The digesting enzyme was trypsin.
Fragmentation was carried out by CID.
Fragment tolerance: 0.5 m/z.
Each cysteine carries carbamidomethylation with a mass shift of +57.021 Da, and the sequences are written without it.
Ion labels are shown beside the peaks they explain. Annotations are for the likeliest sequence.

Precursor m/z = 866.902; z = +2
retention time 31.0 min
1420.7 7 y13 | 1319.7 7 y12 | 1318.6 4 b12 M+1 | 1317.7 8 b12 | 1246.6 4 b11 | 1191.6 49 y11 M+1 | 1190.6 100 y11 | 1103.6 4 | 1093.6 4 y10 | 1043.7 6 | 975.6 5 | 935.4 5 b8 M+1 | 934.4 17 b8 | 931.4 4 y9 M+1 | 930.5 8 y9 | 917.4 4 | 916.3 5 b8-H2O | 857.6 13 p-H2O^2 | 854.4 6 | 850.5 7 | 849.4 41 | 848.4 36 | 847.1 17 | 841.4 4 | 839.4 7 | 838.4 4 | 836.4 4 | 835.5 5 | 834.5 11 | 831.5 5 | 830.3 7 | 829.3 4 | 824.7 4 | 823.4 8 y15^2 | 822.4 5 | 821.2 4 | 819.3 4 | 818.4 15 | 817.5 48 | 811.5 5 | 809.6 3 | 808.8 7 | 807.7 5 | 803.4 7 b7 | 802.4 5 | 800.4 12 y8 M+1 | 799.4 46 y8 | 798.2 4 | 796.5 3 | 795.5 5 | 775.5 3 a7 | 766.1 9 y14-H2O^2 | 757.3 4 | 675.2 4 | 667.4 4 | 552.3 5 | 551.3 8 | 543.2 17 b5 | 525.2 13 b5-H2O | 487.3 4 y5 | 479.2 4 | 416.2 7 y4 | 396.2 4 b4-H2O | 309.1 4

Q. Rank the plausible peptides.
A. SPQTEPYMPSQAPGSR, 0.98

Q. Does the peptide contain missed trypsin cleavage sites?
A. Zero missed sites.

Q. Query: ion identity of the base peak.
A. m/z 1190.6 is identified as y11, representing the last 11 residues (PYMPSQAPGSR), charge 1+.

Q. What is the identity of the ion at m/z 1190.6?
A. You are looking at y11 at m/z 1190.6, which corresponds to the last 11 residues (PYMPSQAPGSR), charge 1+.